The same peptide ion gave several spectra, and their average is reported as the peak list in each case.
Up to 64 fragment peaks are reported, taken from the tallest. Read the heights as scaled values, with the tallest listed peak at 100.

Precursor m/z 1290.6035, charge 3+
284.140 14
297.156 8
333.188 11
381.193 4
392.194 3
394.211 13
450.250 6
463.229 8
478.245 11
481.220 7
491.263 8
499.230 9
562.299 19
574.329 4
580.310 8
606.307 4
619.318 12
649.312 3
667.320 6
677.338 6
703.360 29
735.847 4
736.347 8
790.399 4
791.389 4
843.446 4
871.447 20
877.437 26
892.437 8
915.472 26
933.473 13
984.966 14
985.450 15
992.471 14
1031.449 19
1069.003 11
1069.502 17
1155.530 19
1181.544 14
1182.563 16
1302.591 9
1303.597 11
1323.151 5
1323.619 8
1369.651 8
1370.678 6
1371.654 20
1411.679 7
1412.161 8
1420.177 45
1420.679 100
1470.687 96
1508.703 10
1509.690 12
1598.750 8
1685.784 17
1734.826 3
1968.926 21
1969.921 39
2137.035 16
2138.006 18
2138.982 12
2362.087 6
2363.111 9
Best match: GVSS[Phospho]PVAGPAQPPPWPQPAPWSQPAFYDSSEQIASR
How sure: leaning, 80%
Could also be: GVS[Phospho]SPVAGPAQPPPWPQPAPWSQPAFYDSSEQIASR [doubtful, 15%]
The fragments leave the site open.
Taxon: Mus musculus
Ions assigned for the first candidate: y3+ = 333.188; y5+ = 574.329; y6+ = 703.360; y7+ = 790.399; y8+ = 877.437; y9+ = 992.471; y10+ = 1155.530; y11+ = 1302.591; y13+ = 1470.687; y13++ = 735.847; y14+ = 1598.750; y15+ = 1685.784; y17+ = 1968.926; y17++ = 984.966; y19+ = 2137.035; y19++ = 1069.003; y21+ = 2362.087; y21++ = 1181.544; y23++ = 1323.151; y24++ = 1371.654; y25++ = 1420.177; b11+ = 1031.449; b15+ = 1508.703; y25-NH3++ = 1411.679; b7-H3PO4+ = 580.310; b11-H3PO4+ = 933.473; int PW = 284.140; int PAQ = 297.156; int PPW = 381.193; int PAQP = 394.211; int PPPW = 478.245; int PAQPP = 491.263; int PWSQ = 499.230; int PPWPQ = 606.307; int PAPWSQ = 667.320; int PWPQPA = 677.338; y7+ isotope = 791.389; y19++ isotope = 1069.502; y11+ isotope = 1303.597; y25-NH3++ isotope = 1412.161; y25++ isotope = 1420.679; b15+ isotope = 1509.690; y17+ isotope = 1969.921; y19+ isotope = 2138.006; y19+ 2nd isotope = 2138.982; y21+ isotope = 2363.111

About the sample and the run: The sample derives from Mus musculus. Dissociation method: HCD.